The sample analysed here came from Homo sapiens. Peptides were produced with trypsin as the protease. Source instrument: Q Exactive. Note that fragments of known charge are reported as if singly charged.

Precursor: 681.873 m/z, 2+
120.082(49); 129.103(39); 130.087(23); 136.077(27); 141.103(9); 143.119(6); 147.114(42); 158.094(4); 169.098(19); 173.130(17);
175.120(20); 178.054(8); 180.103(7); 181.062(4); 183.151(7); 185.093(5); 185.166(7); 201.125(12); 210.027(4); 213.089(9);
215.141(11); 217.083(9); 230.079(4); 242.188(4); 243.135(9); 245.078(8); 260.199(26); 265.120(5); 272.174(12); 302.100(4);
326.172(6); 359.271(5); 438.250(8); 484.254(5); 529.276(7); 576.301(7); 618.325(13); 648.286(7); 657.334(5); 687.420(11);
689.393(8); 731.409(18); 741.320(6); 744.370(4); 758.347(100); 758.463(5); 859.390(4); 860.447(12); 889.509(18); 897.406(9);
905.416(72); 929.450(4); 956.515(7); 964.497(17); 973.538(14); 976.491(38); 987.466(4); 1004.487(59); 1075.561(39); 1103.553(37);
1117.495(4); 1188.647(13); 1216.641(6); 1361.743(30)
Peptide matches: {"RTAAENDFVVLK": "99%"}
Modified residues: none
Elemental formula: C60H99N17O19
Calculated monoisotopic mass: 1361.7303 Da
Cleavages seen: 6 of 11
Protein match: Keratin, type II cytoskeletal 4 (KRT4, P19013)
Position in protein: 234-245
Taxon: Homo sapiens
Measured neutral mass: 1361.731 Da
Labelled peaks: [(147.11, "y1"), (260.20, "y2"), (359.27, "y3"), (529.28, "b5"), (758.35, "b7"), (905.42, "b8"), (1004.49, "b9"), (1103.55, "b10"), (1216.64, "b11"), (129.10, "y1-H2O"), (130.09, "y1-NH3"), (242.19, "y2-H2O"), (741.32, "b7-NH3"), (987.47, "b9-NH3"), (976.49, "a9"), (1075.56, "a10"), (1188.65, "a11"), (230.08, "int ND"), (120.08, "F immonium")]